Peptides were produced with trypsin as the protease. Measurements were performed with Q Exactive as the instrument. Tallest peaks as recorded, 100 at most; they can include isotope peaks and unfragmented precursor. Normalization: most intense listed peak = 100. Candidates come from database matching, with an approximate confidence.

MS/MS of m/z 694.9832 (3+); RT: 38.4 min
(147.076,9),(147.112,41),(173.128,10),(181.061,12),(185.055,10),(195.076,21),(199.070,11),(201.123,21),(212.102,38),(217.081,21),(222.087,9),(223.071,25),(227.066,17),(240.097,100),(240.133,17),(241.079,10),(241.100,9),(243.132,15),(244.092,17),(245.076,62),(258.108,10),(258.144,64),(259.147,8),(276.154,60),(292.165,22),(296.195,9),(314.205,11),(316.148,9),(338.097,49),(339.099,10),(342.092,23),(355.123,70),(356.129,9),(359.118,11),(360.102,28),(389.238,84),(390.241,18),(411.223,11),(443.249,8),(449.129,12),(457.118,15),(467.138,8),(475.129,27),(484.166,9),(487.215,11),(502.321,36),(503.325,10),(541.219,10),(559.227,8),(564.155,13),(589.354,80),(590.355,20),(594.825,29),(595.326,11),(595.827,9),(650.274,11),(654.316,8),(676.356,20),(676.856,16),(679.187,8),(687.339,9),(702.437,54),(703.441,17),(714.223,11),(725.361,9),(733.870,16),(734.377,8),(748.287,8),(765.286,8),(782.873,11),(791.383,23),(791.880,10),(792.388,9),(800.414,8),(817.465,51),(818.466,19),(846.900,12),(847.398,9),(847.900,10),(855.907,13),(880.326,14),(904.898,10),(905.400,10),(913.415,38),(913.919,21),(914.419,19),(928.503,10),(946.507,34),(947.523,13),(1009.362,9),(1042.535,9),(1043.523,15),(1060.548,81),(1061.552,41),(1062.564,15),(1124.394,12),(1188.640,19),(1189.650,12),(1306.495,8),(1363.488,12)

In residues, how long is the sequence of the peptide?
Peptide length = 17 residues.

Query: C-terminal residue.
Lysine, written K.

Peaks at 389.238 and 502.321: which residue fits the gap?
Observed 113.083, residue mass 113.084, matched to leucine or isoleucine (L/I).

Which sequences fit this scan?
EQDEDDYKNEDLSILEK (prob. 0.99)

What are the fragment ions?
| m/z | ion |
|---|---|
| 147.11 | y1 |
| 276.15 | y2 |
| 389.24 | y3 |
| 502.32 | y4 |
| 589.35 | y5 |
| 702.44 | y6 |
| 817.47 | y7 |
| 946.51 | y8 |
| 1060.55 | y9 |
| 1188.64 | y10 |
| 594.83 | y10++ |
| 676.36 | y11++ |
| 733.87 | y12++ |
| 791.38 | y13++ |
| 855.91 | y14++ |
| 913.42 | y15++ |
| 258.11 | b2 |
| 258.14 | y2-H2O |
| 928.50 | y8-H2O |
| 1042.54 | y9-H2O |
| 1043.52 | y9-NH3 |
| 725.36 | y12-NH3++ |
| 782.87 | y13-NH3++ |
| 846.90 | y14-H2O++ |
| 904.90 | y15-NH3++ |
| 240.10 | b2-H2O |
| 241.08 | b2-NH3 |
| 355.12 | b3-H2O |
| 484.17 | b4-H2O |
| 714.22 | b6-H2O |
| 1363.49 | b11-H2O |
| 173.13 | int LS-CO |
| 201.12 | int LS |
| 217.08 | int DE-CO |
| 227.07 | int DE-H2O |
| 243.13 | int LE |
| 244.09 | int QD |
| 245.08 | int DE |
| 292.17 | int YK |
| 296.20 | int LSI-H2O |
| 314.21 | int LSI |
| 316.15 | int DLS |
| 342.09 | int DED-H2O |
| 359.12 | int NED |
| 360.10 | int DED |
| 443.25 | int SILE |
| 475.13 | int DEDD |
| 487.22 | int KNED |
| 241.10 | b2-H2O M+1 |
| 259.15 | y2-H2O M+1 |
| 356.13 | b3-H2O M+1 |
| 390.24 | y3 M+1 |
| 503.33 | y4 M+1 |
| 590.36 | y5 M+1 |
| 595.33 | y10++ M+1 |
| 595.83 | y10++ M+2 |
| 676.86 | y11++ M+1 |
| 703.44 | y6 M+1 |
| 734.38 | y12++ M+1 |
| 791.88 | y13++ M+1 |
| 792.39 | y13++ M+2 |
| 818.47 | y7 M+1 |
| 847.40 | y14-H2O++ M+1 |
| 847.90 | y14-H2O++ M+2 |
| 905.40 | y15-NH3++ M+1 |
| 913.92 | y15++ M+1 |
| 914.42 | y15++ M+2 |
| 1061.55 | y9 M+1 |
| 1062.56 | y9 M+2 |
| 1189.65 | y10 M+1 |

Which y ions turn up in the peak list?
y1, y2, y3, y4, y5, y6, y7, y8, y9, y10, y11, y12, y13, y14 and y15.

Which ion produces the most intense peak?
m/z 240.097 is b2-H2O: the first 2 residues (EQ), charge 1+ after loss of water.

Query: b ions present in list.
b2.